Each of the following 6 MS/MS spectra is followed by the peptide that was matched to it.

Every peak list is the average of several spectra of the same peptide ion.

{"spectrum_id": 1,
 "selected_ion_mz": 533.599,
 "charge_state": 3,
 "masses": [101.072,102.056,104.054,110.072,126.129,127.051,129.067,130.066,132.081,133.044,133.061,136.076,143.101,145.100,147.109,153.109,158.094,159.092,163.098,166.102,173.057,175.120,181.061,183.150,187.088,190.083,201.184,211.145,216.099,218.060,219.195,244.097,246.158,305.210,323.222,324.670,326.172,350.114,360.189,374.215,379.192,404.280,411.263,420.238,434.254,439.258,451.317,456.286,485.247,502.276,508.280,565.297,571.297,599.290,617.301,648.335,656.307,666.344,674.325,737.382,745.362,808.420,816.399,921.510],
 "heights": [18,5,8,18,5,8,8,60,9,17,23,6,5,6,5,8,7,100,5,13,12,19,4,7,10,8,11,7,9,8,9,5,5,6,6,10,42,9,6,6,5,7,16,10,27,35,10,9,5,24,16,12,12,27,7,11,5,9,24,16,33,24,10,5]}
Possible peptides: {"[iTRAQ8plex]-EMTAAILSQC[Carbamidomethyl]GN": 0.99}
Chemical formula: C58[13C]7H111N18[15N]O23S2; Taxon: Escherichia coli
Interpreted peaks: 133.06: y1, 190.08: y2, 350.11: y3, 434.25: b1, 565.30: b2, 666.34: b3, 737.38: b4, 808.42: b5, 921.51: b6, 173.06: y2-NH3, 648.34: b3-H2O, 101.07: immonium Q, 102.06: immonium E, 104.05: immonium M, 133.04: immonium C(cam), 305.21: tag ion

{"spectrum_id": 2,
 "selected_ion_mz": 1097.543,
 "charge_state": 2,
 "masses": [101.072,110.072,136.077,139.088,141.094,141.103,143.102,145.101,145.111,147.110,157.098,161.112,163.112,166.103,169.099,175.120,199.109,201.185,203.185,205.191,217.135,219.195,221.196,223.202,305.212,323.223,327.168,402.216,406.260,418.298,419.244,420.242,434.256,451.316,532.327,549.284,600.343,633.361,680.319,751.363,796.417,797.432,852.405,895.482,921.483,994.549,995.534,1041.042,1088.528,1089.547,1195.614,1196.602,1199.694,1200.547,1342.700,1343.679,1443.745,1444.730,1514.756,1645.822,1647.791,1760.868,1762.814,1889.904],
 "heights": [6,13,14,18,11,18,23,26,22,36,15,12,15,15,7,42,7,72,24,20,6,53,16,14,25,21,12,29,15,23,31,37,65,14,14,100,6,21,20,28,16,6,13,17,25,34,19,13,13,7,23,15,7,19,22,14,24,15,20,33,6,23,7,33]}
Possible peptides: {"[iTRAQ8plex]-EDMATFSNPTYTLPFR": 0.99}
Chemical formula: C92[13C]7H148N23[15N]O30S; Taxon: Escherichia coli
Interpreted peaks: 175.12: y1, 419.24: y3, 532.33: y4, 633.36: y5, 796.42: y6, 994.55: y8, 1195.61: y10, 1342.70: y11, 1443.75: y12, 1514.76: y13, 1645.82: y14, 1760.87: y15, 434.26: b1, 549.28: b2, 680.32: b3, 751.36: b4, 852.41: b5, 1200.55: b8, 402.22: y3-NH3, 406.26: a1, 1088.53: precursor-H2O++, 199.11: int(PT), 136.08: immonium Y, 305.21: tag ion, 797.43: y6 iso1, 1196.60: y10 iso1, 1444.73: y12 iso1

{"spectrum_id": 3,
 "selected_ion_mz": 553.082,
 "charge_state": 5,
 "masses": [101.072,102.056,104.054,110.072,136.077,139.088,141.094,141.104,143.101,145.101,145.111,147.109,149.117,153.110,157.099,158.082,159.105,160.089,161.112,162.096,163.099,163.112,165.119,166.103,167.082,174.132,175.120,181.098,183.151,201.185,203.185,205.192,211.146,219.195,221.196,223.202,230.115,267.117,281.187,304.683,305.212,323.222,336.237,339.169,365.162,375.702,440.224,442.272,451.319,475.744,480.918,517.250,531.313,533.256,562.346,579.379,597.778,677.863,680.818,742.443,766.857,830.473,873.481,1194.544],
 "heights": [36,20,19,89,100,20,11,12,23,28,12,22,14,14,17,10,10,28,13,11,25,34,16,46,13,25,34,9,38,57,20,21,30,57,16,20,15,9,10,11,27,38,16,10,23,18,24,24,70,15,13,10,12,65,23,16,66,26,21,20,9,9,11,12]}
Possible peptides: {"[iTRAQ8plex]-HGHNEADEPSATQPLMYQK[iTRAQ8plex]": 0.99}
Chemical formula: C105[13C]14H185N33[15N]2O38S; Taxon: Escherichia coli
Interpreted peaks: 451.32: y1, 579.38: y2, 742.44: y3, 873.48: y4, 442.27: b1, 375.70: b4++, 440.22: b5++, 475.74: b6++, 533.26: b7++, 1194.54: b8, 597.78: b8++, 562.35: y2-NH3, 680.82: b10-H2O++, 766.86: b12-H2O++, 101.07: immonium Q, 102.06: immonium E, 104.05: immonium M, 110.07: immonium H, 136.08: immonium Y, 305.21: tag ion

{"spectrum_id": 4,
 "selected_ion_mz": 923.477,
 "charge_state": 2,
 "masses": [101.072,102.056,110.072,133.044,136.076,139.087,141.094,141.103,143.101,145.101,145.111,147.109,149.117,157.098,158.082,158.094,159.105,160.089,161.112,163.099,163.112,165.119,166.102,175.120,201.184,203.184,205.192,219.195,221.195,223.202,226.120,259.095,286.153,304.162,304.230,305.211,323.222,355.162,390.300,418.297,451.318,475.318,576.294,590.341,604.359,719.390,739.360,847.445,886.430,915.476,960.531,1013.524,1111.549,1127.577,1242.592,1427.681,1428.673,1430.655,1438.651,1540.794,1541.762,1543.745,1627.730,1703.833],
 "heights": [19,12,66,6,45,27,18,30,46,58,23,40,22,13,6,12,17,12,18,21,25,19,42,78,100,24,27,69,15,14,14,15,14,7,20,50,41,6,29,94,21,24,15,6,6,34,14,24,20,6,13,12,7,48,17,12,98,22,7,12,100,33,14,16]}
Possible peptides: {"[iTRAQ8plex]-IGEDQLFYC[Carbamidomethyl]LQR": 0.99}
Chemical formula: C75[13C]7H128N21[15N]O24S; Taxon: Escherichia coli
Interpreted peaks: 175.12: y1, 576.29: y4, 739.36: y5, 886.43: y6, 1127.58: y8, 1242.59: y9, 1428.67: y11, 418.30: b1, 475.32: b2, 604.36: b3, 719.39: b4, 847.45: b5, 960.53: b6, 1543.75: b10, 158.09: y1-NH3, 286.15: y2-NH3, 390.30: a1, 101.07: immonium Q, 102.06: immonium E, 133.04: immonium C(cam), 136.08: immonium Y, 305.21: tag ion

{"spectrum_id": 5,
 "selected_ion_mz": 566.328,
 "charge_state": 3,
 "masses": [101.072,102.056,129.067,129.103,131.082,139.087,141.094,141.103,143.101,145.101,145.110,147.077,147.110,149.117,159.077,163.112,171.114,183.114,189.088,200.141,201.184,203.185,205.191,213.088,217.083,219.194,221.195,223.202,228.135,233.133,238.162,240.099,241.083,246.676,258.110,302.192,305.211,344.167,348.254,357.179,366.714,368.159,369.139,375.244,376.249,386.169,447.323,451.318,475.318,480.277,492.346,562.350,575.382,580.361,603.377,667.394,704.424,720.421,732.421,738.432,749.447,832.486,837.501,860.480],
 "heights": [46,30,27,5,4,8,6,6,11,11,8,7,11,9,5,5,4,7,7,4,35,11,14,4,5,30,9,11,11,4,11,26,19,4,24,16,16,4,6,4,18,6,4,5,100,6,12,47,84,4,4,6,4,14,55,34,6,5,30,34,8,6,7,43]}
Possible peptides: {"[iTRAQ8plex]-AVQEQVASEK[iTRAQ8plex]": 0.99}
Chemical formula: C59[13C]14H125N19[15N]2O24; Taxon: Escherichia coli
Interpreted peaks: 451.32: y1, 580.36: y2, 667.39: y3, 738.43: y4, 837.50: y5, 376.25: b1, 475.32: b2, 603.38: b3, 732.42: b4, 860.48: b5, 562.35: y2-H2O, 720.42: y4-H2O, 348.25: a1, 447.32: a2, 575.38: a3, 704.42: a4, 832.49: a5, 131.08: int(AS-CO), 159.08: int(AS), 171.11: int(VA), 189.09: int(SE-CO), 200.14: int(VQ-CO), 217.08: int(SE), 228.14: int(VQ), 240.10: int(QE-H2O), 258.11: int(QE), 357.18: int(VQE), 368.16: int(QEQ-H2O), 386.17: int(QEQ), 101.07: immonium Q, 102.06: immonium E, 305.21: tag ion

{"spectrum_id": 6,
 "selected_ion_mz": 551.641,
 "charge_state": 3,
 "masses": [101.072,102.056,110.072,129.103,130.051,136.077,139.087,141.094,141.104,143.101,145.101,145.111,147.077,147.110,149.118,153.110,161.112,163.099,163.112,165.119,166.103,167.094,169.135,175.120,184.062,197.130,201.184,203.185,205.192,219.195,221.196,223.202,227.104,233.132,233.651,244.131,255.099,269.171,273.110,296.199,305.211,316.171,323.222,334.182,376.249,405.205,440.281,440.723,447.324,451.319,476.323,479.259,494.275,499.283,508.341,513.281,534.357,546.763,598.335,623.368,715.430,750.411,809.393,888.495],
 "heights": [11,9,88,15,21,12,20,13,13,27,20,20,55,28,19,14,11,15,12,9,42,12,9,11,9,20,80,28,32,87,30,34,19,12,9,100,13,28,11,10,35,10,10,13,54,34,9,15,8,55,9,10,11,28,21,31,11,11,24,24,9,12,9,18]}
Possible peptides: {"[iTRAQ8plex]-AVPVC[Carbamidomethyl]GHLGLTPQ": 0.99}
Chemical formula: C66[13C]7H121N20[15N]O20S; Taxon: Escherichia coli
Interpreted peaks: 147.08: y1, 244.13: y2, 376.25: b1, 888.50: b6, 513.28: b7++, 598.34: b9++, 130.05: y1-NH3, 227.10: y2-NH3, 447.32: a2, 296.20: int(VPV), 101.07: immonium Q, 110.07: immonium H, 305.21: tag ion

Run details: The sample is from Escherichia coli. Ions fragmented via HCD.